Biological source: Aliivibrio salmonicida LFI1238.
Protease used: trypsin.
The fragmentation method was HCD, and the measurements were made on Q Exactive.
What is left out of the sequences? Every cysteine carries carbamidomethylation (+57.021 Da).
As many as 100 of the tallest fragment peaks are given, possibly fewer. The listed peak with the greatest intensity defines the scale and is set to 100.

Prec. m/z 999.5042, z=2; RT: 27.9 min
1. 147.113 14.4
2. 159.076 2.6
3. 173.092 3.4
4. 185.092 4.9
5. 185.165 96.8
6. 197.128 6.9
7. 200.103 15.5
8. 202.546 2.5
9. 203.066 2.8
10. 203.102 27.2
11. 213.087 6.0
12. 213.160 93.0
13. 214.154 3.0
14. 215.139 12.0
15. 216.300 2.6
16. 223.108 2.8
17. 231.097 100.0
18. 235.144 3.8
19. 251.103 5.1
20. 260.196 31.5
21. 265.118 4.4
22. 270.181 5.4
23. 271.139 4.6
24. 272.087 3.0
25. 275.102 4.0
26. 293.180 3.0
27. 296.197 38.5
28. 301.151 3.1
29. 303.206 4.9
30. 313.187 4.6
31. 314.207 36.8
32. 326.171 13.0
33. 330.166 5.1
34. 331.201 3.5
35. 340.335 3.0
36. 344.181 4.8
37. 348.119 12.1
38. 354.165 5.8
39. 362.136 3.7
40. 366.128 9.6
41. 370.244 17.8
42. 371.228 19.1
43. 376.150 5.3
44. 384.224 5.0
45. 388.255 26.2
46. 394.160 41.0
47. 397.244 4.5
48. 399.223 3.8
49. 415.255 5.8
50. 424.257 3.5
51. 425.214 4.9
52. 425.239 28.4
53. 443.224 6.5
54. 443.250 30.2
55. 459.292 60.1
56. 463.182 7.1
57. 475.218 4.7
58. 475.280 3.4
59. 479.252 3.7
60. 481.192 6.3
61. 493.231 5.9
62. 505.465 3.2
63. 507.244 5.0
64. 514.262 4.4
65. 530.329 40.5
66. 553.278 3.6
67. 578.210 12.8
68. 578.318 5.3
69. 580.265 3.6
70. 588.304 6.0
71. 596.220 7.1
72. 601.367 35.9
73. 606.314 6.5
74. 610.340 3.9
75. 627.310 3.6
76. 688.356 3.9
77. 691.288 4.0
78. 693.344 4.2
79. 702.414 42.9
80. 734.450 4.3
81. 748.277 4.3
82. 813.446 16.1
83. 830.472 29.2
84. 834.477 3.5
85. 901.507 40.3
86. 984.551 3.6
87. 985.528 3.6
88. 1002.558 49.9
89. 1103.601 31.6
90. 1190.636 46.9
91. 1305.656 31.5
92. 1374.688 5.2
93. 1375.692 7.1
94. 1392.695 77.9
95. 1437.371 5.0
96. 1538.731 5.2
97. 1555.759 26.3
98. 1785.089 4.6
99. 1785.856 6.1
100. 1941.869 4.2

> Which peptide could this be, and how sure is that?
1. VITEYSDSTTAQTAAAQLK	0.99

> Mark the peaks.
147.113 (y1+), 173.092 (int TA), 185.092 (int TT-H2O), 185.165 (a2+), 197.128 (int IT-H2O), 200.103 (int AQ), 203.066 (int SD), 203.102 (int TT), 213.087 (int TE-H2O), 213.160 (b2+), 215.139 (int IT), 223.108 (int YS-CO), 231.097 (int TE), 251.103 (int YS), 260.196 (y2+), 271.139 (int AAQ), 296.197 (b3-H2O+), 301.151 (int TAQ), 313.187 (int AQL), 314.207 (b3+), 326.171 (int ITE-H2O), 344.181 (int ITE), 348.119 (int YSD-H2O), 366.128 (int YSD), 370.244 (y3-H2O+), 371.228 (y3-NH3+), 376.150 (int TEY-H2O), 384.224 (int AAQL), 388.255 (y3+), 394.160 (int TEY), 415.255 (a4+), 425.239 (b4-H2O+), 443.250 (b4+), 459.292 (y4+), 481.192 (int TEYS), 507.244 (int ITEY), 530.329 (y5+), 578.318 (a5+), 588.304 (b5-H2O+), 601.367 (y6+), 606.314 (b5+), 693.344 (b6+), 702.414 (y7+), 813.446 (y8-NH3+), 830.472 (y8+), 901.507 (y9+), 984.551 (y10-H2O+), 985.528 (y10-NH3+), 1002.558 (y10+), 1103.601 (y11+), 1190.636 (y12+), 1305.656 (y13+), 1374.688 (y14-H2O+), 1375.692 (y14-H2O+ iso1), 1392.695 (y14+), 1538.731 (y15-NH3+), 1555.759 (y15+), 1785.856 (y17+)